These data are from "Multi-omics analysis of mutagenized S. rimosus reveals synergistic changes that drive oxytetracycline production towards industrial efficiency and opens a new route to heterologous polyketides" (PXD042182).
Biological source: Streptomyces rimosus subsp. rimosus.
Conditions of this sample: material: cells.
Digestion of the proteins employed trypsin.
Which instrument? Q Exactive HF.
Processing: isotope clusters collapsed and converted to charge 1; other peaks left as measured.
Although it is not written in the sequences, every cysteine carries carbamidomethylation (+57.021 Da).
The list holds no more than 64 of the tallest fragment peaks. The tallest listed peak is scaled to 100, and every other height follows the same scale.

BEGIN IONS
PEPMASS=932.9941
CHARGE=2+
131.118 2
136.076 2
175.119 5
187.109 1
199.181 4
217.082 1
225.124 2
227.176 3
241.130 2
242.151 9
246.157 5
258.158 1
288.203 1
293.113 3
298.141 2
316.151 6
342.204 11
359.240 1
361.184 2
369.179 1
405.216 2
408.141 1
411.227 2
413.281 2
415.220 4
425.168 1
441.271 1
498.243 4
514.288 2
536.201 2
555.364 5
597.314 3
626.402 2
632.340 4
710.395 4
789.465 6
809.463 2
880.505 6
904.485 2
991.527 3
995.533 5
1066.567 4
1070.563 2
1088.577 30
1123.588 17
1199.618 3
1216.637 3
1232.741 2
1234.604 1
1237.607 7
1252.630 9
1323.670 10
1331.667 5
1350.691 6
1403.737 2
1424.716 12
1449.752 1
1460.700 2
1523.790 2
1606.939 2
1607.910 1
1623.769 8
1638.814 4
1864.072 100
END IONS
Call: IIDVTAEGADAVLVHDAR [99%]
Formula: C80H133N23O28; Theoretical neutral mass: 1863.9690 Da; Mass error: +2.5 ppm; Matched intensity: 34%; Source protein: 2-oxoglutarate oxidoreductase subunit KorB (korB, A0ABY3Z4E1); Protein positions: 278-295; Order not fixed by the main ion series: none
Assigned peaks:
| m/z | ion |
|---|---|
| 175.12 | y1 |
| 199.18 | a2 |
| 227.18 | b2 |
| 246.16 | y2 |
| 298.14 | int(DVT-H2O) |
| 316.15 | int(DVT) |
| 342.20 | b3 |
| 361.18 | y3 |
| 441.27 | b4 |
| 498.24 | y4 |
| 597.31 | y5 |
| 710.40 | y6 |
| 809.46 | y7 |
| 880.51 | y8 |
| 995.53 | y9 |
| 1066.57 | y10 |
| 1123.59 | y11 |
| 1252.63 | y12 |
| 1323.67 | y13 |
| 1424.72 | y14 |
| 1523.79 | y15 |
| 1638.81 | y16 |